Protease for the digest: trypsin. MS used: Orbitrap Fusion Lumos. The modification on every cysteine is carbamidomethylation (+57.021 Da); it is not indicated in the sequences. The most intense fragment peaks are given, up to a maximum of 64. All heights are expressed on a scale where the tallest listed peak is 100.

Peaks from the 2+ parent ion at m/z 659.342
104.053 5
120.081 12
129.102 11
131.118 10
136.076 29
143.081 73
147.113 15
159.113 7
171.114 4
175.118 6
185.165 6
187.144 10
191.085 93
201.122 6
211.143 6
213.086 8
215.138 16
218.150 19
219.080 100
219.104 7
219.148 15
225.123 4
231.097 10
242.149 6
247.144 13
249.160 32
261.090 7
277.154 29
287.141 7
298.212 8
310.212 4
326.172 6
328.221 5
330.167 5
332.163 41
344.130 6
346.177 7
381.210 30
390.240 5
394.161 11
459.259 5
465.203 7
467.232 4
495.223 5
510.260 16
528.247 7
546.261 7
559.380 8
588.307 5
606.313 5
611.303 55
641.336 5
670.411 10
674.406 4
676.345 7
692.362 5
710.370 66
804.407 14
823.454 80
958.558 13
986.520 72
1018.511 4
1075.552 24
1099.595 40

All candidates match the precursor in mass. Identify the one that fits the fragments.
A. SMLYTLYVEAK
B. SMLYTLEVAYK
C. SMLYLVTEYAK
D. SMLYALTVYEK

C.

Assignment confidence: 0.99
Peak annotations: 104.053 [imm M], 129.102 [y1-H2O], 136.076 [imm Y], 147.113 [y1], 191.085 [a2], 201.122 [y2-NH3], 213.086 [TE-H2O internal], 218.150 [y2], 219.080 [b2], 231.097 [TE internal], 249.160 [LY-CO internal], 277.154 [LY internal], 330.167 [VTE internal], 332.163 [b3], 381.210 [y3], 390.240 [LYL internal], 394.161 [TEY internal], 467.232 [a4], 495.223 [b4], 510.260 [y4], 611.303 [y5], 692.362 [y6-H2O], 710.370 [y6], 823.454 [y7], 986.520 [y8], 1099.595 [y9]